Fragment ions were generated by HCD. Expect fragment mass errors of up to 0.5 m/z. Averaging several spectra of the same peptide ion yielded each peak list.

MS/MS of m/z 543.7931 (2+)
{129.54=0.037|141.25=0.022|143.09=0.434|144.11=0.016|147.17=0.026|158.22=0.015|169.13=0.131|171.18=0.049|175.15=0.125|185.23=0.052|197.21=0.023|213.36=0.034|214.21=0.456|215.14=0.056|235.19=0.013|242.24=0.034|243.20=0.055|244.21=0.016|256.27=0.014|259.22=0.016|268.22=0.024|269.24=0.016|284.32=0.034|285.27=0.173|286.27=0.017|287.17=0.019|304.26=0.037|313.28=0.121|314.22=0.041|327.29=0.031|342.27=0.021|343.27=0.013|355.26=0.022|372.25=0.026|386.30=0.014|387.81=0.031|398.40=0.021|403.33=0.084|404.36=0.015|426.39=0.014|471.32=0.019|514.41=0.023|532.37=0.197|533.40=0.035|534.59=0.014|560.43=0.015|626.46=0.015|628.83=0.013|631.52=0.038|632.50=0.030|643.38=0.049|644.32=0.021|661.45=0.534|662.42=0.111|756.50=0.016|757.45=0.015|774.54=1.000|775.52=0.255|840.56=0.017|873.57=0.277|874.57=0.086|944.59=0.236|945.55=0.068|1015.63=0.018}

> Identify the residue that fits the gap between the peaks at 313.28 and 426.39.
Peak-to-peak difference 113.11; matches leucine or isoleucine (L/I), residue mass 113.08.

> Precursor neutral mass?
1085.572 Da, found by subtracting 1.00728 from the m/z and multiplying the difference by 2.

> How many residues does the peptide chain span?
It contains 10 residues.

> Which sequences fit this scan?
AAAVIEEVER [0.99]

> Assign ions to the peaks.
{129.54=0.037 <?>|141.25=0.022 <?>|143.09=0.434 <b2>|144.11=0.016 <?>|147.17=0.026 <?>|158.22=0.015 <?>|169.13=0.131 <?>|171.18=0.049 <?>|175.15=0.125 <y1>|185.23=0.052 <?>|197.21=0.023 <b3-17>|213.36=0.034 <?>|214.21=0.456 <b3>|215.14=0.056 <?>|235.19=0.013 <?>|242.24=0.034 <?>|243.20=0.055 <?>|244.21=0.016 <?>|256.27=0.014 <?>|259.22=0.016 <?>|268.22=0.024 <?>|269.24=0.016 <?>|284.32=0.034 <?>|285.27=0.173 <a4>|286.27=0.017 <?>|287.17=0.019 <?>|304.26=0.037 <y2>|313.28=0.121 <b4>|314.22=0.041 <?>|327.29=0.031 <?>|342.27=0.021 <?>|343.27=0.013 <?>|355.26=0.022 <?>|372.25=0.026 <?>|386.30=0.014 <?>|387.81=0.031 <y6(2+)>|398.40=0.021 <a5>|403.33=0.084 <y3>|404.36=0.015 <y3 iso1>|426.39=0.014 <b5>|471.32=0.019 <?>|514.41=0.023 <y4-18>|532.37=0.197 <y4>|533.40=0.035 <y4 iso1>|534.59=0.014 <?>|560.43=0.015 <?>|626.46=0.015 <?>|628.83=0.013 <?>|631.52=0.038 <?>|632.50=0.030 <?>|643.38=0.049 <y5-18>|644.32=0.021 <?>|661.45=0.534 <y5>|662.42=0.111 <y5 iso1>|756.50=0.016 <?>|757.45=0.015 <?>|774.54=1.000 <y6>|775.52=0.255 <y6 iso1>|840.56=0.017 <?>|873.57=0.277 <y7>|874.57=0.086 <y7 iso1>|944.59=0.236 <y8>|945.55=0.068 <y8 iso1>|1015.63=0.018 <?>}

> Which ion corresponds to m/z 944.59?
What appears at m/z 944.59 is y8, namely the last 8 residues (AVIEEVER), charge 1+.

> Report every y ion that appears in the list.
y1, y2, y3, y4, y5, y6, y7 and y8.